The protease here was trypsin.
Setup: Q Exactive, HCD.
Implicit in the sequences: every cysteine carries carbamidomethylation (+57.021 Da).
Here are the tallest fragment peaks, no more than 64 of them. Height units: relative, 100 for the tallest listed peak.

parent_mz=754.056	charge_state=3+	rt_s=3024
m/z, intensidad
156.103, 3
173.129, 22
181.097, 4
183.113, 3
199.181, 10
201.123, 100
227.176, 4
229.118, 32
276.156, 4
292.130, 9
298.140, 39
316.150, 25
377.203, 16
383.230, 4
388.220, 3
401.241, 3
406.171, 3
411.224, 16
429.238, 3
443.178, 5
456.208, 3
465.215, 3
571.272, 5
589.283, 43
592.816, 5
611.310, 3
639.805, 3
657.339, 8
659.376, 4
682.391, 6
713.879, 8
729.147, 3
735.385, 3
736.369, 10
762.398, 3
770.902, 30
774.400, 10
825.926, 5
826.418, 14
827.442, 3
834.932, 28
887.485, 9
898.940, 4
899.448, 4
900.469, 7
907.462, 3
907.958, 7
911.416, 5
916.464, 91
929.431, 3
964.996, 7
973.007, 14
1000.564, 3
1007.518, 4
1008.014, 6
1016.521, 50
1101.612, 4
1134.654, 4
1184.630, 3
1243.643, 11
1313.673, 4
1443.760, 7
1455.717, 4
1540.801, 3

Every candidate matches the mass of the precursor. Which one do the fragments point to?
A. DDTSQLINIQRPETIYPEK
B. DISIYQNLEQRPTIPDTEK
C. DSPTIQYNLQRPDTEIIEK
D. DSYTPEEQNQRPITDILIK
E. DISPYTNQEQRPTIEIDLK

Candidate B. For the b and y ions, the match counts are 1 for A, 18 for B, 1 for C, 0 for D and 4 for E.

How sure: 0.99
Matched peaks: 201.123 -> a2, 229.118 -> b2, 276.156 -> y2, 292.130 -> int YQ, 298.140 -> b3-H2O, 316.150 -> b3, 377.203 -> y3, 401.241 -> a4, 406.171 -> int YQN, 411.224 -> b4-H2O, 429.238 -> b4, 443.178 -> int PDTE, 571.272 -> y5-H2O, 589.283 -> y5, 592.816 -> y10^2+, 657.339 -> y11^2+, 713.879 -> y12^2+, 770.902 -> y13^2+, 825.926 -> y14-H2O^2+, 826.418 -> y14-NH3^2+, 827.442 -> b14-H2O^2+, 834.932 -> y14^2+, 900.469 -> y8, 907.462 -> y15-H2O^2+, 907.958 -> y15-NH3^2+, 916.464 -> y15^2+, 973.007 -> y16^2+, 1007.518 -> y17-H2O^2+, 1008.014 -> y17-NH3^2+, 1016.521 -> y17^2+, 1184.630 -> y10, 1313.673 -> y11, 1540.801 -> y13